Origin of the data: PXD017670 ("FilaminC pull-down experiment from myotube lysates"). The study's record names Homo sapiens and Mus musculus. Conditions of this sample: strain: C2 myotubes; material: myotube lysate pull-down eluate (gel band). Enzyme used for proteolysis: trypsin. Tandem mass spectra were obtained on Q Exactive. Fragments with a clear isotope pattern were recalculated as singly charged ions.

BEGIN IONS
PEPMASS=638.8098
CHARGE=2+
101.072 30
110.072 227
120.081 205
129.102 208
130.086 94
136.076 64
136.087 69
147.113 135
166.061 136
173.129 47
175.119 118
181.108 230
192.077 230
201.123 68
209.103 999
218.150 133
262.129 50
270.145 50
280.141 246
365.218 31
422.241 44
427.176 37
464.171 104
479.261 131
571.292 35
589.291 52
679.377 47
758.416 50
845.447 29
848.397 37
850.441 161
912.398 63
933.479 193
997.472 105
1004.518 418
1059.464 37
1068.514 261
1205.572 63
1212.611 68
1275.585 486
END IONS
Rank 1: AHAM[Oxidation]GNSLGGFAK (confidence 99%)
Chemical formula: C54H85N17O17S | Explained intensity: 73% | Bond coverage: 10 of 12 | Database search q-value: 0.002 | Protein: Beta-galactosidase (lacZ, P00722) | Organism: Escherichia coli | Observed mass: 1275.605 Da | Peptide ends: one end was not made by the enzyme
Labelled peaks: 110.072 (immonium H); 120.081 (immonium F); 129.102 (y1-H2O); 130.086 (y1-NH3); 147.113 (y1); 181.108 (a2); 201.123 (y2-NH3); 209.103 (b2); 218.150 (y2); 262.129 (b3-H2O); 280.141 (b3); 365.218 (y3); 422.241 (y4); 427.176 (b4); 479.261 (y5); 679.377 (y7); 848.397 (b10-CH4SO); 850.441 (y9); 912.398 (b10); 933.479 (y10-CH4SO); 997.472 (y10); 1004.518 (y11-CH4SO); 1059.464 (b11); 1068.514 (y11); 1205.572 (y12)